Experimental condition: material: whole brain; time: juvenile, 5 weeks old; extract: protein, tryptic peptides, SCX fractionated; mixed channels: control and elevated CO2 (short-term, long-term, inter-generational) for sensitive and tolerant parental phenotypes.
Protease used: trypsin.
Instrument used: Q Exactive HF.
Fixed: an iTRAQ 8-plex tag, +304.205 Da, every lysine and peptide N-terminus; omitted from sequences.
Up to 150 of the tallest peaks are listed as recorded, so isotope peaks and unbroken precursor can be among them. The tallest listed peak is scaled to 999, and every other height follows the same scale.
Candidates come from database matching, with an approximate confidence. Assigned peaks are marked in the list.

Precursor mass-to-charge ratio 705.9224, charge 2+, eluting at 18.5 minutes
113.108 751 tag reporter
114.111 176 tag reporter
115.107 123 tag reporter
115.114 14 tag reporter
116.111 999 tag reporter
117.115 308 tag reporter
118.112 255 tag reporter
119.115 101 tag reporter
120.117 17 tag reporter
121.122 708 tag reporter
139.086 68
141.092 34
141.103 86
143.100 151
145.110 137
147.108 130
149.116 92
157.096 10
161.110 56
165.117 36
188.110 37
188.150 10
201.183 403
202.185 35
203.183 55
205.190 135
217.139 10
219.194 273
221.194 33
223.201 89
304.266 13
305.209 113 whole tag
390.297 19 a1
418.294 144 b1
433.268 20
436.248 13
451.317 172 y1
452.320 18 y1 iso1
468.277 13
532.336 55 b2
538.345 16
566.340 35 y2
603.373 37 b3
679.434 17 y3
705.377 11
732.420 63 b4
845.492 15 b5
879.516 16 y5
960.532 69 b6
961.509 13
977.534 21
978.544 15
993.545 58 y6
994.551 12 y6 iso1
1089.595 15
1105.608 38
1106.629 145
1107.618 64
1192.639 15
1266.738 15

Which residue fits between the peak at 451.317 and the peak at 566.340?
Gap of 115.023 observed, consistent with residue mass 115.027 for aspartate (D).

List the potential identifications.
INAEIDK
Est. probability: 0.99

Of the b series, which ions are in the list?
b1, b2, b3, b4, b5 and b6.

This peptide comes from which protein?
Guanine nucleotide-binding protein subunit alpha (A0A3Q1EYS3), residues 21 to 27; it is shared, with other genes numbering 1.

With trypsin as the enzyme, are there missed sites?
Missed cleavages: none.

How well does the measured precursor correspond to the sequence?
Theoretical m/z 705.9243; mass error -2.6 ppm.